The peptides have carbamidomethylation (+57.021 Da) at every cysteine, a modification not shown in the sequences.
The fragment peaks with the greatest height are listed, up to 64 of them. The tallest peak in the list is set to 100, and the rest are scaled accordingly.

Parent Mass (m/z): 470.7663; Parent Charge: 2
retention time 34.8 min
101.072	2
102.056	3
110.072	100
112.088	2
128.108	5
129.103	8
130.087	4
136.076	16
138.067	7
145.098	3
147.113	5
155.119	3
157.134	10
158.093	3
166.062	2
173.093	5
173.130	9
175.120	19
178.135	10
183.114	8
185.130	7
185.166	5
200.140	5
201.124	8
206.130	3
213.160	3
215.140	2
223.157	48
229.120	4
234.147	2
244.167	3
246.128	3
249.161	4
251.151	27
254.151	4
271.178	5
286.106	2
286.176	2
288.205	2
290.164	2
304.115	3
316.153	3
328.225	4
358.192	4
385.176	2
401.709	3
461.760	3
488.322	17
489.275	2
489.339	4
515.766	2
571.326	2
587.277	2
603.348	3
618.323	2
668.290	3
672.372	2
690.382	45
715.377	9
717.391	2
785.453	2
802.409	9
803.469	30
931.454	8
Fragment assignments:
  175.12 y1 +R
  288.21 y2 +L
  488.32 y4 +TV
  603.35 y5 +D
  690.38 y6 +S
  803.47 y7 +L
  251.15 b2 +HL
  158.09 y1-NH3
  271.18 y2-NH3
  672.37 y6-H2O
  785.45 y7-H2O
  223.16 a2
  461.76 precursor-H2O 2+
  173.13 internal-LS-CO
  183.11 internal-LS-H2O
  185.17 internal-VL-CO
  201.12 internal-LS
  213.16 internal-VL
  286.11 internal-SDT-H2O
  304.12 internal-SDT
  316.15 internal-LSD
  110.07 Imm-H
  112.09 Imm-R-NH3
Hits:
1. HLSDTVLR, probability 0.99
PTMs: none
Chemical formula: C40H69N13O13
Mass error: +4.5 ppm
Bonds covered: 6 of 7
Species: Candida albicans
Residues whose order the peaks leave open: T5-V6

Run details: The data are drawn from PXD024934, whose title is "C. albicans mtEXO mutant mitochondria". The sample was sourced from Candida albicans. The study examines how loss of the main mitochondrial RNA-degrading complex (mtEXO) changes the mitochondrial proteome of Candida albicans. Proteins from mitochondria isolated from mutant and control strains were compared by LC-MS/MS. Sample details: material: isolated mitochondria; extract: FASP trypsin digest. Digestion enzyme: trypsin. The instrument in this experiment was LTQ Orbitrap Elite; ions were fragmented by HCD.